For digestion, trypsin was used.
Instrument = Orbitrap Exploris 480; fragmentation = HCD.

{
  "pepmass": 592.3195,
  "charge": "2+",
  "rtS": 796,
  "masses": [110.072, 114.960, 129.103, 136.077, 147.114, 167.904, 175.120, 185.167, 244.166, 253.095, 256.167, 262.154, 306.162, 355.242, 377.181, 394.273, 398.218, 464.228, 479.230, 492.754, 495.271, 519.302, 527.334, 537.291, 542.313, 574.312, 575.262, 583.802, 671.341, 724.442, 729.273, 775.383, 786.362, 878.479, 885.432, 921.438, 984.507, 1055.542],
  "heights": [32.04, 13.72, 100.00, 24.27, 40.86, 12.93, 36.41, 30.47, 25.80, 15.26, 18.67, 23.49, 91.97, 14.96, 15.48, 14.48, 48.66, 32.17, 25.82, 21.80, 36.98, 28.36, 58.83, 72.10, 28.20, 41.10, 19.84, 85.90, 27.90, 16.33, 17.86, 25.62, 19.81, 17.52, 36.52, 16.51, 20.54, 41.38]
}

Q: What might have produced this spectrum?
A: KAVVDHIDMR
Assignment confidence: almost certain, 99%

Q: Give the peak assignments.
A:
110.072 → imm(H)
175.120 → y1
306.162 → y2
492.754 → y8(2+)
583.802 → precursor-17(2+)
671.341 → y5
786.362 → y6
878.479 → b8
885.432 → y7
984.507 → y8
1055.542 → y9

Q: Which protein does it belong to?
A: Multidrug ABC transporter ATP-binding protein (C3Y92_11040, A0A4P6HR41, Solidesulfovibrio carbinolicus), residues 22 to 31.

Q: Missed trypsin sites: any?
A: 1 left uncut: after K1.

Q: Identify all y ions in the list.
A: y1, y2, y5, y6, y7, y8 and y9.

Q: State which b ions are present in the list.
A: b8.